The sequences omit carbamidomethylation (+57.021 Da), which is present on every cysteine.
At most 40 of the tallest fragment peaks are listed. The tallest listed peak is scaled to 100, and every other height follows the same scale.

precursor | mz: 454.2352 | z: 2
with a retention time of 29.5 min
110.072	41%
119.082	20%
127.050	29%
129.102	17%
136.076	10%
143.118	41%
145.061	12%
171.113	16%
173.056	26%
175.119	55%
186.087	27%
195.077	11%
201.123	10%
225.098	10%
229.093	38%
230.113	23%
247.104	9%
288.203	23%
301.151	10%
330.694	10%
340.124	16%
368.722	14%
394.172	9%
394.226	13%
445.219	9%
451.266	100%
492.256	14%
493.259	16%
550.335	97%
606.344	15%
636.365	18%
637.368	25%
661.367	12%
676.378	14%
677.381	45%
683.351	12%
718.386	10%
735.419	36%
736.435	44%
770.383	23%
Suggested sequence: GDGQVYLR
Certainty: 99%
Other contenders: n/a
Molecular formula: C39H62N12O13; Precursor mass error: -0.1 ppm; Matched intensity: 43%; Bonds covered: 5 of 7; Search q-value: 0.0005; Protein: 3'(2'),5'-bisphosphate nucleotidase (A0A0F7SYF3); Protein's organism: Phaffia rhodozyma; Measured neutral mass: 906.456 Da; Residues the ladder does not order: G1-D2, G3-Q4
Annotation: 136.076 Imm-Y, 145.061 a2, 173.056 b2, 175.119 y1, 186.087 internal GQ, 288.203 y2, 340.124 b4-H2O, 451.266 y3, 550.335 y4, 661.367 y5-NH3, 718.386 y6-NH3, 735.419 y6

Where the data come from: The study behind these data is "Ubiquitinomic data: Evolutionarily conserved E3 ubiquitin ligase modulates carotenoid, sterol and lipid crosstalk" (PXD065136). Species of origin: Phaffia rhodozyma. Sample details: strain: CBS 6938; material: cells; time: 12 h culture; extract: K-ε-GG ubiquitin remnant peptide enrichment. Digested with trypsin. The instrument was Q Exactive HF-X, and the fragmentation method was HCD.